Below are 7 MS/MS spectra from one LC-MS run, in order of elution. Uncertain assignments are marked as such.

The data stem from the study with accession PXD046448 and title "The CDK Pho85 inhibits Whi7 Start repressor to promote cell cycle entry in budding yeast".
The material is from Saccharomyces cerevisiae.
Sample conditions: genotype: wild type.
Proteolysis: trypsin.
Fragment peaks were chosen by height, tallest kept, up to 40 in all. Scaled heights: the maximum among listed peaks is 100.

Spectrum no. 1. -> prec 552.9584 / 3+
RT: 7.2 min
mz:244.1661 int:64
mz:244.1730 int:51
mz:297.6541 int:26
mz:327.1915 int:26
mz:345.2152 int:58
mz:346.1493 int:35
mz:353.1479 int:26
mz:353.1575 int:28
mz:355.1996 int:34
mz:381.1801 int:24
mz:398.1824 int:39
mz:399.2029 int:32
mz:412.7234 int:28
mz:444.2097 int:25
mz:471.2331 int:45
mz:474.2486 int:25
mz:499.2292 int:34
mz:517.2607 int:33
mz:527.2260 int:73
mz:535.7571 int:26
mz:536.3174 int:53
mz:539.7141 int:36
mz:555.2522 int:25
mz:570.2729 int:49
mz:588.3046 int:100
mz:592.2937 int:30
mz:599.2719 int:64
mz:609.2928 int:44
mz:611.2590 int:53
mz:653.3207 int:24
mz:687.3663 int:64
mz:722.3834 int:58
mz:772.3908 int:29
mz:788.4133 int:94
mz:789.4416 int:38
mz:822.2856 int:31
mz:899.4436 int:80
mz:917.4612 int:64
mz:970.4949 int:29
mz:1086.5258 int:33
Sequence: LKTPNWETVNETPK, probability 99%
Intensity explained: 52%
Neutral mass: 1655.853 Da
Termini: one end was not made by the enzyme
Order not shown by the fragments: K2-P4, N5-W6, P13-K14
Fragment matches: {"244.1661": "y2", "345.2152": "y3", "398.1824": "internal-PNW", "444.2097": "internal-ETVN", "474.2486": "y4", "499.2292": "internal-TPNW", "527.2260": "internal-PNWE", "536.3174": "b5-H2O", "588.3046": "y5", "609.2928": "y10^2+", "687.3663": "y6", "772.3908": "y13^2+", "788.4133": "y7", "899.4436": "y8-H2O", "917.4612": "y8", "970.4949": "b8", "1086.5258": "y9-NH3"}

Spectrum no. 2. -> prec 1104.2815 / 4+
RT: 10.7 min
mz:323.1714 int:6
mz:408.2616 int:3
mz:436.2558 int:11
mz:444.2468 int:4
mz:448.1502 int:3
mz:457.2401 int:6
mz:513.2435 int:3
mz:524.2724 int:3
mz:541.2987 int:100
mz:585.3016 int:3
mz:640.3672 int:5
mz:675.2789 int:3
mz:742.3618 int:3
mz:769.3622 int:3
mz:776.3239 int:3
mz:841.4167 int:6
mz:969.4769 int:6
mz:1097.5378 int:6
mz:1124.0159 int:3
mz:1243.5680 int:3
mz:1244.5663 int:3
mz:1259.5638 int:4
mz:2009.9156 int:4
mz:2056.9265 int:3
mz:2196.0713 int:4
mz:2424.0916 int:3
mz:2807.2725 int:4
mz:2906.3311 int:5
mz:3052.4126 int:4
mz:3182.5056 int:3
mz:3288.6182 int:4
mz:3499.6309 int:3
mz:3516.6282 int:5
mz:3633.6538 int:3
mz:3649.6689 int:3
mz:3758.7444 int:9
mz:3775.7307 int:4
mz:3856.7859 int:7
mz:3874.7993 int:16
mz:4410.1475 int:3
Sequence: none found
Neutral mass: 4413.097 Da

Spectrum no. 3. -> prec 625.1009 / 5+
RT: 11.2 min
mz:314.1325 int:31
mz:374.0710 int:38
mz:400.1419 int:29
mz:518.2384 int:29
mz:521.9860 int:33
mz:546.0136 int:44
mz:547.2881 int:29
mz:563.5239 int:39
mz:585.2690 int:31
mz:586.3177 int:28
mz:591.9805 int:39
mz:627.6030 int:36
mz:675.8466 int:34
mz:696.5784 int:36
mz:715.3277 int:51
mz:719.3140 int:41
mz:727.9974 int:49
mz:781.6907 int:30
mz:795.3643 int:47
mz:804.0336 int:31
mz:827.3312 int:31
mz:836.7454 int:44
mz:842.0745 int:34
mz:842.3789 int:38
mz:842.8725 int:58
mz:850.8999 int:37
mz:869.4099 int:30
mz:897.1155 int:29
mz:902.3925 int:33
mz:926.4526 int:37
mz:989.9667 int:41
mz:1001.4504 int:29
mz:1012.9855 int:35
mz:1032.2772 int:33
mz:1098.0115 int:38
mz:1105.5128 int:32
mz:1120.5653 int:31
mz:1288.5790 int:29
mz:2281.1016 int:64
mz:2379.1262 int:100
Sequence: unidentified
Neutral mass: 3120.468 Da

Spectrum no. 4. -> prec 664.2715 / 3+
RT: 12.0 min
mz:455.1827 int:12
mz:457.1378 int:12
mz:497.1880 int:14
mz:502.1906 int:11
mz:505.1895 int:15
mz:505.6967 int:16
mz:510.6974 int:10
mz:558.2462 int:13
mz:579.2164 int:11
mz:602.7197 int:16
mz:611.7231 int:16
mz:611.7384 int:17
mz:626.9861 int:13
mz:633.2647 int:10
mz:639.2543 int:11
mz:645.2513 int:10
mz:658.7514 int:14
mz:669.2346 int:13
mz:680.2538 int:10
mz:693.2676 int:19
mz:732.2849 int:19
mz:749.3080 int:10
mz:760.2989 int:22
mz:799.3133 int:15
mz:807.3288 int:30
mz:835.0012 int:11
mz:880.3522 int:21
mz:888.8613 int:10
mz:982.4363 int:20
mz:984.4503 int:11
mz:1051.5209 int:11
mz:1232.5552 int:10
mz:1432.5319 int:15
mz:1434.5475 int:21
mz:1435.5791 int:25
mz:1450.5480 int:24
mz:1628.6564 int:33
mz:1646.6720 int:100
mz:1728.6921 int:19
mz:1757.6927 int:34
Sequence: NTEPVLDSDGSYFMYSK with a calcium ion in place of two protons (+37.947 Da); the site is not settled, probability 35%
Neutral mass: 1989.793 Da
Fragment matches: {"669.2346": "y11^2+", "807.3288": "b7", "982.4363": "y8", "1432.5319": "y12-H2O", "1450.5480": "y12", "1628.6564": "y14-H2O", "1646.6720": "y14", "1757.6927": "b15"}

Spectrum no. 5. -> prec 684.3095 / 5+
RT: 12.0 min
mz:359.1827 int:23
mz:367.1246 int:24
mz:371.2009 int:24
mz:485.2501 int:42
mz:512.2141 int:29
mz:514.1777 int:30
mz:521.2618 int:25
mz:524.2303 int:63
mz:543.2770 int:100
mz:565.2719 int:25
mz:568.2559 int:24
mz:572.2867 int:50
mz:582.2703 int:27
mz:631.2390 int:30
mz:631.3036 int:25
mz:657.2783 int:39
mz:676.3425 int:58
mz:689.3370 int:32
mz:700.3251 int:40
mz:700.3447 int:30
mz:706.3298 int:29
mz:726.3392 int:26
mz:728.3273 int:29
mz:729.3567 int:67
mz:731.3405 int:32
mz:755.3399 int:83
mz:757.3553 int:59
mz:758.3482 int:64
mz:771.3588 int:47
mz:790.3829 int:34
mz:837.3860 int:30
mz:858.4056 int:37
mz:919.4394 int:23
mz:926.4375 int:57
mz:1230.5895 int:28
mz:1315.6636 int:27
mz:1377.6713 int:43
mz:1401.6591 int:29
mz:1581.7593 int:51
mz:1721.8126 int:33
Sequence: ETSDSTSTSTPTPTPSTNDSKASSEENISEAEK as its M+2 isotope, probability 55% / ETSDSTSTSTPTPTPSTN[+0.9840]DSKASSEENISEAEK as its M+1 isotope, probability 5%
Neutral mass: 3416.511 Da (M+2 peak)
Fragment matches, taking the likeliest candidate: {"568.2559": "y10^2+", "676.3425": "y6", "790.3829": "y7", "919.4394": "y8"}

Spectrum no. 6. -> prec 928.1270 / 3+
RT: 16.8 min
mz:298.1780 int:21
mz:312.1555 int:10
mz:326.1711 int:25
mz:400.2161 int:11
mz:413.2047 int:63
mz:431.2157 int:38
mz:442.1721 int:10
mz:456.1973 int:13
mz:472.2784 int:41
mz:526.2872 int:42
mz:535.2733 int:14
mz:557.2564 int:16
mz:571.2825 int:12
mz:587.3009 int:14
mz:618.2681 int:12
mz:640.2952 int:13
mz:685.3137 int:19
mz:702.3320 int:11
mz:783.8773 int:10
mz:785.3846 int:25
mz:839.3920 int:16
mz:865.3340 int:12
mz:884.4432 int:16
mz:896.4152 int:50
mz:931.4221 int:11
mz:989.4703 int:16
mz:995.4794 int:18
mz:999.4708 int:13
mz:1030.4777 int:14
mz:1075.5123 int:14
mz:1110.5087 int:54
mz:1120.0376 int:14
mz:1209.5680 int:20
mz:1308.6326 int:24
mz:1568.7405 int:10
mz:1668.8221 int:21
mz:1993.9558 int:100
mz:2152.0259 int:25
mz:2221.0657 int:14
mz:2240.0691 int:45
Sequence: not identified
Neutral mass: 2781.359 Da

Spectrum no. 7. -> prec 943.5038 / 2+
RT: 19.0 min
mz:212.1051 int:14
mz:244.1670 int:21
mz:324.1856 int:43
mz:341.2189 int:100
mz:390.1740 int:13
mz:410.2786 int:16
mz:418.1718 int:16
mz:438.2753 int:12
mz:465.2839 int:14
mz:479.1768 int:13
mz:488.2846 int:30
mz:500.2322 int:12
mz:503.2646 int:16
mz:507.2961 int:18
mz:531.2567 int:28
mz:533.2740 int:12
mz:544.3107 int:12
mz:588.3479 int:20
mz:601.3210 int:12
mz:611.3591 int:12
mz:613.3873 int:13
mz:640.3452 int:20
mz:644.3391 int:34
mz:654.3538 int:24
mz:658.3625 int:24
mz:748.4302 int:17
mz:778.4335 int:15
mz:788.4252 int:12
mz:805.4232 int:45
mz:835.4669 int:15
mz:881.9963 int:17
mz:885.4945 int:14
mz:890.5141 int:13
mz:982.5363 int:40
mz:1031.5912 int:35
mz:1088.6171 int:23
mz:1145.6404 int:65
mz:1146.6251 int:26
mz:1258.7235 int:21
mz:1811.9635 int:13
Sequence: C[+57.0215]AAPDLLGGPSVFIFPPK, probability 90%
Intensity explained: 39%
Neutral mass: 1884.993 Da
Termini: one end was not made by the enzyme
Order not shown by the fragments: C1-L6, P10-V12, F13-I14, P17-K18
Fragment matches: {"212.1051": "internal-GGP", "244.1670": "y2", "341.2189": "y3", "488.2846": "y4", "507.2961": "y9-H2O^2+", "544.3107": "internal-PSVFI", "748.4302": "y6", "1031.5912": "y9", "1088.6171": "y10", "1145.6404": "y11", "1258.7235": "y12"}